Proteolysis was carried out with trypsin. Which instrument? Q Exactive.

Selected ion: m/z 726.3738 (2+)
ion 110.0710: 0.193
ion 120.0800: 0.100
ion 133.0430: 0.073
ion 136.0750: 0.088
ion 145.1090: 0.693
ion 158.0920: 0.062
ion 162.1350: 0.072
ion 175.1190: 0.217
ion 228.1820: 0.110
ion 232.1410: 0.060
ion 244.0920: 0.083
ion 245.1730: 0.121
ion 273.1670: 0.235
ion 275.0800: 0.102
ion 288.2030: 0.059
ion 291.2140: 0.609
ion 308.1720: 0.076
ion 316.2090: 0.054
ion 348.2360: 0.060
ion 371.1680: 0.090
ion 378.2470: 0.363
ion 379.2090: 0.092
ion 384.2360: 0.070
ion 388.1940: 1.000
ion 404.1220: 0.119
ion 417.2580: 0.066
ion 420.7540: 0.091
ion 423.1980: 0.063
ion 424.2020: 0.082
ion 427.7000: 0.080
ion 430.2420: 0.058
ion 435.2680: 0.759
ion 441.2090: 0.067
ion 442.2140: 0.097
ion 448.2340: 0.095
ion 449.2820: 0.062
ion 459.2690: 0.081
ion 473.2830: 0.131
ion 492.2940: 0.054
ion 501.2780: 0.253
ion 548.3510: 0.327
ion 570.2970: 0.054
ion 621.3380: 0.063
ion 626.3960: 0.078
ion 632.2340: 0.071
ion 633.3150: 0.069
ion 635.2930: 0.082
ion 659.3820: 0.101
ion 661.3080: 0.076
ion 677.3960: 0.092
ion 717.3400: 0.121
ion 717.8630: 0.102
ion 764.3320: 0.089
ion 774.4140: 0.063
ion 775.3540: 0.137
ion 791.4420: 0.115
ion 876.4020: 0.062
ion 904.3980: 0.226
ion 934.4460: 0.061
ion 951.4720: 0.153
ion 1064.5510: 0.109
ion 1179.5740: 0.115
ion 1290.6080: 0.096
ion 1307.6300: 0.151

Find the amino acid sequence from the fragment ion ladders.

With a charge of 2+, the precursor at m/z 726.3738 amounts to 1450.733 Da as a neutral molecule.

The y ladder begins at 19.018 (water plus a proton) and is read from the C-terminus:
y1 291.2140: +272.1962 = K(+144.10)
y2 378.2470: +87.0330 = S
y3 435.2680: +57.0210 = G
y4 548.3510: +113.0830 = L/I
y5 677.3960: +129.0450 = E
y6 791.4420: +114.0460 = N
y7 951.4720: +160.0300 = C(+57.02)
y8 1064.5510: +113.0790 = L/I
y9 1179.5740: +115.0230 = D
Taking the last y ion from MH+ leaves 272.17 = Q with the terminal +144.10

b-ion ladder, read starting at the N-terminus, from a single proton (1.007):
b1 273.1670: +272.1597 = Q with the terminal +144.10
b2 388.1940: +115.0270 = D
b3 501.2780: +113.0840 = L/I
b4 661.3080: +160.0300 = C(+57.02)
b5 775.3540: +114.0460 = N
b6 904.3980: +129.0440 = E

We match the spectrum to [iTRAQ4plex]-QDIC[Carbamidomethyl]NEIGSK[iTRAQ4plex], calculated mass 1450.733 Da. The ladders do not distinguish L from I.

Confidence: 0.99
Marked peaks: 133.0430 (immonium C(cam)); 145.1090 (tag ion); 244.0920 (int(NE)); 245.1730 (a1); 273.1670 (b1); 275.0800 (int(C[Carbamidomethyl]N)); 291.2140 (y1); 371.1680 (b2-NH3); 378.2470 (y2); 388.1940 (b2); 404.1220 (int(C[Carbamidomethyl]NE)); 417.2580 (y3-H2O); 435.2680 (y3); 473.2830 (a3); 501.2780 (b3); 548.3510 (y4); 633.3150 (a4); 659.3820 (y5-H2O); 661.3080 (b4); 677.3960 (y5); 717.8630 (parent-NH3++); 774.4140 (y6-NH3); 775.3540 (b5); 791.4420 (y6); 876.4020 (a6); 904.3980 (b6); 934.4460 (y7-NH3); 951.4720 (y7); 1064.5510 (y8); 1179.5740 (y9)